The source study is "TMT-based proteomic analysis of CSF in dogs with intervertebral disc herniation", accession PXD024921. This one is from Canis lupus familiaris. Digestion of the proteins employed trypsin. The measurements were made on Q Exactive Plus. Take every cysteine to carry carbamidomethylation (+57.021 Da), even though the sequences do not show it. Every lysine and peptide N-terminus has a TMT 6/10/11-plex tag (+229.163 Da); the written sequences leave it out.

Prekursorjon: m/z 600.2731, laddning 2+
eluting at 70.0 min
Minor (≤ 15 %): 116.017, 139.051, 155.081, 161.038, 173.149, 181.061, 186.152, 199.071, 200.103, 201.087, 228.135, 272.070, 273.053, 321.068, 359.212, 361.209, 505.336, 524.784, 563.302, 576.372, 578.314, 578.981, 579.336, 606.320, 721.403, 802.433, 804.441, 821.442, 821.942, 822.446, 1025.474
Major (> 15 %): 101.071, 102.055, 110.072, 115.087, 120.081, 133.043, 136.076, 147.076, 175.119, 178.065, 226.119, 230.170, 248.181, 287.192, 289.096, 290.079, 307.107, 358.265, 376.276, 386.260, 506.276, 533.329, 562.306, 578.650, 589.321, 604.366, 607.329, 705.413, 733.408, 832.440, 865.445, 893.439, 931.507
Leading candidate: GVFAECCQ
Assignment confidence: 99%
Mods: only the fixed ones
Chemical formula: C47[13C]4H79N12[15N]O16S2
Theoretical neutral mass: 1198.5314 Da
Matched intensity: 50%
Protein match: Albumin (ALB, P49822)
Location: 187-194
Organism: Canis lupus
Observed mass: 1198.532 Da
Peptide ends: one end was not made by the enzyme
Stretches of unproven order: none
What each peak is:
mz,ion
101.071,imm. Q
102.055,imm. E
120.081,imm. F
133.043,imm. C(cam)
147.076,y1
230.170,cleaved tag
287.192,b1
289.096,y2-H2O
290.079,y2-NH3
307.107,y2
358.265,a2
386.260,b2
505.336,a3
533.329,b3
576.372,a4
604.366,b4
705.413,a5
733.408,b5
865.445,a6
893.439,b6